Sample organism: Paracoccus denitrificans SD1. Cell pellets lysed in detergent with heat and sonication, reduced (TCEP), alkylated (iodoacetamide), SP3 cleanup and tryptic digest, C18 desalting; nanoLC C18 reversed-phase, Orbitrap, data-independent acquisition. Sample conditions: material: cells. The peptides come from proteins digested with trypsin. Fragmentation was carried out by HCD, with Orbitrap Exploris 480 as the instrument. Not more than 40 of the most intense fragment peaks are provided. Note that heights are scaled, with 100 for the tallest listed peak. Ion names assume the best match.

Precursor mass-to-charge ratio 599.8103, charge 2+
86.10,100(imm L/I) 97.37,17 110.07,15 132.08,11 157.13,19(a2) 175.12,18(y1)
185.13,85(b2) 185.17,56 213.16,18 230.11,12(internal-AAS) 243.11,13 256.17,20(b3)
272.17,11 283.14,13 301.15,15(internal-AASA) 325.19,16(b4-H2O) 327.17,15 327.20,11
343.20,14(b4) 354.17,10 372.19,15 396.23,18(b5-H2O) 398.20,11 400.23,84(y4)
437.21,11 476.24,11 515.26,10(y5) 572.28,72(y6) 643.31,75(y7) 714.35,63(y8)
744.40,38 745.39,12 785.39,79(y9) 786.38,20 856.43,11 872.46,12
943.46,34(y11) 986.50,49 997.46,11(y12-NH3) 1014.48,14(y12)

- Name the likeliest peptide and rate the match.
  LAASAAAAGDGPAR
Posterior probability: 99%

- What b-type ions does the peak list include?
  b2, b3 and b4.

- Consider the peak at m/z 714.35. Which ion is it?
  The peak at m/z 714.35 comes from y8, that is, the last 8 residues (AAGDGPAR), charge 1+.

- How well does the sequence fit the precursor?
  Referenced to the computed m/z of 599.8124, the error is -3.5 ppm.